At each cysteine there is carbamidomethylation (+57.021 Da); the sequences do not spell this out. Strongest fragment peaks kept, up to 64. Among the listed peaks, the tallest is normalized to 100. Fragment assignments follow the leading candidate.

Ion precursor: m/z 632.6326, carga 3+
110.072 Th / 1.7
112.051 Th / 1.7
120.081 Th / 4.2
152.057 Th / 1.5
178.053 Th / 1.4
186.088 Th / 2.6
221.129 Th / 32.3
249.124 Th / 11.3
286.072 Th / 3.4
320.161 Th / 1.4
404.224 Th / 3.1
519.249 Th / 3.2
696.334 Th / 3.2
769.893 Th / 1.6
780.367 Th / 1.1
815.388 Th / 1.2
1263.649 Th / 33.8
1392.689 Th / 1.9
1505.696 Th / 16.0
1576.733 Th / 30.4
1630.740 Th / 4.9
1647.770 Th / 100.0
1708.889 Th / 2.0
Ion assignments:
  1647.77 y_15
  221.13 a_2
  1576.73 y_14
  1505.70 y_13
  249.12 b_2
  1630.74 y_15-NH3
  120.08 immonium F
  696.33 y_12^2+
  519.25 y_4
  404.22 y_3
  186.09 internal-AN
  320.16 b_3
  815.39 y_15-H2O^2+
Call: TFAANTIRDNGTDDQTR
Confidence: 0.90
PTMs: none
Chemical formula: C76H122N26O31
Monoisotopic mass: 1894.8769 Da
Error: -0.5 ppm
Explained intensity: 81%
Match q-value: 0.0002
Stretches of unproven order: T1-F2, T6-D13, Q15-R17

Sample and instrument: Origin (species): Escherichia coli. Recorded for this sample: strain: chi1488 (minicell-producing); material: minicells (cell poles); extract: anti-GFP pull-down of MS2-GFP-bound RNA, on-bead tryptic digest. The protease here was trypsin. The mass spectrometer used for acquisition was Q Exactive Plus. Note that fragments of known charge are reported as if singly charged.